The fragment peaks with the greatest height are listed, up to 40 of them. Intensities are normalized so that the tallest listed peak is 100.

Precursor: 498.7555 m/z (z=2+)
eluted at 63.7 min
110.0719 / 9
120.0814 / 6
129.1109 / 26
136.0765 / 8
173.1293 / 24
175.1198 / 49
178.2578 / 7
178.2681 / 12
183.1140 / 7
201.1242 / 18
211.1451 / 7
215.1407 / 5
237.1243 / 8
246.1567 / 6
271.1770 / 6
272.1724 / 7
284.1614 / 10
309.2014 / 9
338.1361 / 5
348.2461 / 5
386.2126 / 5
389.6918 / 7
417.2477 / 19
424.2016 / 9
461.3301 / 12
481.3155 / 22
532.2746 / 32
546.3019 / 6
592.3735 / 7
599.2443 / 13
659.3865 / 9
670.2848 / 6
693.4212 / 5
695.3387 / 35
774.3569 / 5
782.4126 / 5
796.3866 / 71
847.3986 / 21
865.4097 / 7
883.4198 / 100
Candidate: ISTYDIER
Confidence: firm
Mods: none | Formula: C43H69N11O16 | Theoretical neutral mass: 995.4924 Da | Explained intensity: 62% | Bond coverage: 6 of 7 | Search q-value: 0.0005 | From protein: Probable iron ABC transporter, substrate-binding protein (RHE_CH03585, Q2K496) | Position in protein: 192-199 | Taxon: Rhizobium etli | Order not fixed by the main ion series: I6-E7
Fragment ions:
175.1198 → y1
417.2477 → y3
532.2746 → y4
695.3387 → y5
796.3866 → y6
883.4198 → y7
201.1242 → b2
389.6918 → y6-H2O 2+
865.4097 → y7-H2O
183.1140 → b2-H2O
284.1614 → b3-H2O
173.1293 → a2
136.0765 → immonium Y

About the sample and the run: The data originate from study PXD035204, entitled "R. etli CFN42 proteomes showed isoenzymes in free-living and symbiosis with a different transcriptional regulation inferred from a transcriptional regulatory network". The analysed material came from Rhizobium etli CFN 42. The sample: strain: CFN42; material: bacteroids from root nodules; setting: symbiosis with Phaseolus vulgaris; time: 18 days post-inoculation. Proteolysis: trypsin. MS2 spectra: HCD, acquired on LTQ.